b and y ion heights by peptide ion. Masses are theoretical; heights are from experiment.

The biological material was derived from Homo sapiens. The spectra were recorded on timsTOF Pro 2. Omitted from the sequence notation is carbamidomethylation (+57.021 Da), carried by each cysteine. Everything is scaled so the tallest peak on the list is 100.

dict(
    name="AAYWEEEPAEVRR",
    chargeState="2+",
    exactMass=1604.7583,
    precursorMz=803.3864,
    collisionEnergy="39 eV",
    peaks=[(430.288, 100, "y3+"), (306.145, 98, "b3+"), (621.267, 94, "b5+"), (856.464, 91, "y7+"), (727.421, 88, "y6+"), (750.309, 83, "b6+"), (1275.553, 64, "b11+"), (1114.549, 51, "y9+"), (985.506, 48, "y8+"), (1047.442, 48, "b9+"), (879.352, 36, "b7+"), (1300.628, 22, "y10+")]
)

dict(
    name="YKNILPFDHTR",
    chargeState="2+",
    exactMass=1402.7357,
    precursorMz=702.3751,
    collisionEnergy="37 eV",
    peaks=[(998.542, 100, "y8+"), (772.374, 81, "y6+"), (519.293, 56, "b4+"), (885.458, 52, "y7+"), (632.377, 49, "b5+"), (413.226, 44, "y3+"), (292.166, 36, "b2+"), (729.429, 29, "b6+"), (406.208, 27, "b3+"), (528.253, 25, "y4+"), (1112.585, 24, "y9+"), (675.321, 20, "y5+"), (1128.584, 15, "b9+"), (876.498, 10, "b7+"), (991.525, 9, "b8+")]
)

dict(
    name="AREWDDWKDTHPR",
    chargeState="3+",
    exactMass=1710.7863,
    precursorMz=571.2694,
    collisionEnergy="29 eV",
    peaks=[(625.305, 100, "y5+"), (377.204, 88, "y6++"), (255.643, 85, "y4++"), (753.400, 64, "y6+"), (470.243, 54, "y7++"), (527.757, 51, "y8++"), (742.831, 50, "y11++"), (773.321, 49, "b6+"), (510.278, 41, "y4+"), (601.765, 41, "b9++"), (409.231, 39, "y3+"), (658.294, 36, "b5+"), (959.401, 29, "b7+"), (1087.496, 27, "b8+"), (543.267, 17, "b4+")]
)

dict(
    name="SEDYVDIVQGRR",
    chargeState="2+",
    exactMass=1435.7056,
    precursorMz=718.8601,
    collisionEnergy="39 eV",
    peaks=[(709.268, 100, "b6+"), (388.242, 97, "y3+"), (1105.611, 94, "y9+"), (516.300, 92, "y4+"), (728.453, 89, "y6+"), (495.172, 83, "b4+"), (594.241, 80, "b5+"), (615.369, 68, "y5+"), (332.109, 66, "b3+"), (942.548, 56, "y8+"), (843.480, 51, "y7+")]
)

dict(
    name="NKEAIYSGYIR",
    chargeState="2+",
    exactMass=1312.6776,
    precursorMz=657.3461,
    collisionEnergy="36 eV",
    peaks=[(595.320, 100, "y5+"), (508.288, 72, "y4+"), (372.188, 52, "b3+"), (942.504, 51, "y8+"), (758.383, 43, "y6+"), (451.266, 39, "y3+"), (871.467, 39, "y7+"), (443.225, 32, "b4+"), (243.145, 30, "b2+"), (556.309, 29, "b5+"), (719.372, 29, "b6+"), (1026.489, 27, "b9+"), (1071.547, 25, "y9+"), (1139.573, 23, "b10+")]
)

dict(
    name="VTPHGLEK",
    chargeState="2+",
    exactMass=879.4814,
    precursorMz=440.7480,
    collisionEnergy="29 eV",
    peaks=[(680.373, 100, "y6+"), (605.341, 74, "b6+"), (446.261, 69, "y4+"), (781.420, 62, "y7+"), (276.155, 59, "y2+"), (583.320, 53, "y5+"), (734.383, 41, "b7+")]
)

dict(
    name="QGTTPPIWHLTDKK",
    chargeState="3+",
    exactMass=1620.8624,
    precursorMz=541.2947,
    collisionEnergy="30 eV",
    peaks=[(617.851, 100, "y10++"), (927.505, 95, "y7+"), (388.183, 71, "b4+"), (491.282, 71, "y4+"), (695.372, 71, "b7+"), (569.324, 67, "y9++"), (371.216, 52, "y6++"), (1137.641, 47, "y9+"), (275.208, 46, "y2+"), (741.425, 45, "y6+"), (668.375, 42, "y11++"), (747.409, 36, "y13++"), (604.366, 36, "y5+"), (1335.742, 34, "y11+"), (287.135, 31, "b3+"), (1234.694, 25, "y10+"), (718.898, 24, "y12++"), (1040.589, 24, "y8+"), (485.235, 7, "b5+")]
)

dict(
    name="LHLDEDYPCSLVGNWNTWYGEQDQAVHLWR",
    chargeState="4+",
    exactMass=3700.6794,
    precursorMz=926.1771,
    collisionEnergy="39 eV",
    peaks=[(721.835, 100, "b12++"), (1280.112, 79, "y21++"), (723.331, 75, "b6+"), (443.701, 73, "b7++"), (844.402, 71, "y13++"), (1102.009, 69, "y17++"), (951.948, 68, "y15++"), (751.363, 66, "y12++"), (886.394, 60, "b7+"), (1343.594, 59, "b11+"), (1360.127, 58, "y22++"), (611.341, 51, "y4+"), (669.831, 51, "y11++"), (909.505, 48, "y7+"), (1180.054, 46, "y19++"), (1130.520, 44, "y18++"), (1230.510, 39, "b10+"), (1143.478, 30, "b9+"), (1442.662, 8, "b12+")]
)